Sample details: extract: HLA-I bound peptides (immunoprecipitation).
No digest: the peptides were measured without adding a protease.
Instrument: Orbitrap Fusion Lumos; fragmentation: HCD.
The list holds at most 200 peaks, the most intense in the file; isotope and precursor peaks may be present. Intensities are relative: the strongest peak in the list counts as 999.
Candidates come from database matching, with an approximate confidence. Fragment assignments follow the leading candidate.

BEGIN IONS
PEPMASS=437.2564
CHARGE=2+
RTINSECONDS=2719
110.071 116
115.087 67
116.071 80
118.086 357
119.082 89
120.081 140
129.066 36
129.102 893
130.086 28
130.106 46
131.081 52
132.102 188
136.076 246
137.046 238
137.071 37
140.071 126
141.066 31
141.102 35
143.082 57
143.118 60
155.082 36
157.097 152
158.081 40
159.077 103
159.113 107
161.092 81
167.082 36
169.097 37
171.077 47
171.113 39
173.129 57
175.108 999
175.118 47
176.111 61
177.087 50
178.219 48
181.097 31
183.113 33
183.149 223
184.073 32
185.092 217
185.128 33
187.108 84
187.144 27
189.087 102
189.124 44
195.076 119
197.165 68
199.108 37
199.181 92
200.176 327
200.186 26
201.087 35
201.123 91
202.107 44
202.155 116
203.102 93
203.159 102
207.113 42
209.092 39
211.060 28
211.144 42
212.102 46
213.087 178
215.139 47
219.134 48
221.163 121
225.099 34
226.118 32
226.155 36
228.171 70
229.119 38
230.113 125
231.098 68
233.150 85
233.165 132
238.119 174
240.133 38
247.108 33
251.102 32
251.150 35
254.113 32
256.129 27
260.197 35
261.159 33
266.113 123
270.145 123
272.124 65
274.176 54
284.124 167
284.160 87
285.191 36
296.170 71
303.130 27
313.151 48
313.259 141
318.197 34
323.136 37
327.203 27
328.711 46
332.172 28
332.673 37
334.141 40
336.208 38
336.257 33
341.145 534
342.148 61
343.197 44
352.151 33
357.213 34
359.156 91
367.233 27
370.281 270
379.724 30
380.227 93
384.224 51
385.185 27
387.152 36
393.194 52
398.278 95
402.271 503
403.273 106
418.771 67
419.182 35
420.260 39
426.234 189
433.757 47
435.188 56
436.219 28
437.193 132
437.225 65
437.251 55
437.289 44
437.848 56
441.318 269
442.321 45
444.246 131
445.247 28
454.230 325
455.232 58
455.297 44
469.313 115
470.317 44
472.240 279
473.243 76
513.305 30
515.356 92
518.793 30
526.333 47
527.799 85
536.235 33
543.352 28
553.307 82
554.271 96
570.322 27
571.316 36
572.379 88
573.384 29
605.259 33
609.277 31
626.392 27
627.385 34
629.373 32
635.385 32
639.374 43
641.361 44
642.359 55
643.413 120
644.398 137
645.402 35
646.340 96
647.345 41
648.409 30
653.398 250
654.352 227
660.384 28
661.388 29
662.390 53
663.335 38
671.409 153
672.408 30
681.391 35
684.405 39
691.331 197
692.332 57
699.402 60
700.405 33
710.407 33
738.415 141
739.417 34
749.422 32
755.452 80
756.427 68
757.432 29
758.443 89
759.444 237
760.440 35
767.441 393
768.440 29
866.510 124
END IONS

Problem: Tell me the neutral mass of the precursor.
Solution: Result 872.498 Da; calc: (m/z − 1.00728) × 2.

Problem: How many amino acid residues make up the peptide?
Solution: Residue count: 9.

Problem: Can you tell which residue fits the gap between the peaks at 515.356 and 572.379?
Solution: Delta = 57.023; match: glycine (G) (residue mass 57.021).

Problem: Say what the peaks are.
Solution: 118.09 y1 +V, 175.11 y2 +G, 274.18 y3 +V, 402.27 y4 +K, 515.36 y5 +L, 572.38 y6 +G, 643.41 y7 +A, 231.10 b2 +ET, 359.16 b4 +AG, 472.24 b5 +L, 699.40 b7 +KV, 756.43 b8 +G, 157.10 y2-H2O, 626.39 y7-NH3, 213.09 b2-H2O, 284.12 b3-H2O, 341.15 b4-H2O, 454.23 b5-H2O, 681.39 b7-H2O, 738.42 b8-H2O, 203.10 a2, 444.25 a5, 671.41 a7, 212.10 internal TAG-H2O, 230.11 internal TAG, 285.19 internal KVG, 343.20 internal TAGL, 398.28 internal GLKV, 176.11 y2 M+1, 342.15 b4-H2O M+1, 403.27 y4 M+1, 445.25 a5 M+1, 455.23 b5-H2O M+1, 473.24 b5 M+1, 573.38 y6 M+1, 672.41 a7 M+1, 700.41 b7 M+1, 739.42 b8-H2O M+1, 757.43 b8 M+1

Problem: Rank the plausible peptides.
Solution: ETAGLKVGV
Estimated confidence: almost certain

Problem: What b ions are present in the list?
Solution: b2, b4, b5, b7 and b8.

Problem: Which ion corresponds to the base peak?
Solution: m/z 175.108 is due to y2, that is, the last 2 residues (GV), charge 1+.

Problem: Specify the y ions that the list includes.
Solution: y1, y2, y3, y4, y5, y6 and y7.

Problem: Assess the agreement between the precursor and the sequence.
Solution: Theoretical m/z = 437.2556, thus error = +1.7 ppm.